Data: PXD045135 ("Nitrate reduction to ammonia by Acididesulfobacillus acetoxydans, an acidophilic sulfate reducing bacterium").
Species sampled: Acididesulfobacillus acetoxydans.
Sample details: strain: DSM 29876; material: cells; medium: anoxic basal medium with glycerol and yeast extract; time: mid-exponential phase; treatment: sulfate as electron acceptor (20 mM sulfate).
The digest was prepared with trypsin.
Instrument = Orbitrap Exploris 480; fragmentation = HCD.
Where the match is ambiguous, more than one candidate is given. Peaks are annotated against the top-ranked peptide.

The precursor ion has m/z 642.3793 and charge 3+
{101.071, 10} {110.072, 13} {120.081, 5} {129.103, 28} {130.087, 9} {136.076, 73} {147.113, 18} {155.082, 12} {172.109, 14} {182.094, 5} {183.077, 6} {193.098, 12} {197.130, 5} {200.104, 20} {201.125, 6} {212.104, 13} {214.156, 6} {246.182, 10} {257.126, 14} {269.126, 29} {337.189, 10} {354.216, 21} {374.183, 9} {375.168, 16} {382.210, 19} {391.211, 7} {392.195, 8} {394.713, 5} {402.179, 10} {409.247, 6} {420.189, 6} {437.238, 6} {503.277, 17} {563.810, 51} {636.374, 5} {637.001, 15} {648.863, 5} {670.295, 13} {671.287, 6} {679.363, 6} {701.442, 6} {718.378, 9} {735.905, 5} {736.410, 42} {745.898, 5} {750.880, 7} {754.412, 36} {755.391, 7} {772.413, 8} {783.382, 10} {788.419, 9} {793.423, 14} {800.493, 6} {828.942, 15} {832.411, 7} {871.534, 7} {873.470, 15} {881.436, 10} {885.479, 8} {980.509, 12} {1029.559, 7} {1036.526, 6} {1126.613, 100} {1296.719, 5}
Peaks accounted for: 147.113 = y(1) +K, 246.182 = y(2) +V, 800.493 = y(7), 871.534 = y(8) +A, 129.103 = y(1)-H2O, 130.087 = y(1)-NH3, 101.071 = a(1), 214.156 = a(2), 636.374 = precursor-H2O+++
Putative peptide: QLEGLTGKQVAVNIVEVK [toss-up, 60%]; else anything else [toss-up, 40%]
Probable co-eluting peptide: QAGYPNGLPGVHPMVYVK, 3+, precursor 643.00. Ions: 200.104 = b(2), 257.126 = b(3), 409.247 = y(3), 420.189 = b(4), 736.410 = y(6), 873.470 = y(7), 1029.559 = y(9), 1126.613 = y(10), 1296.719 = y(12)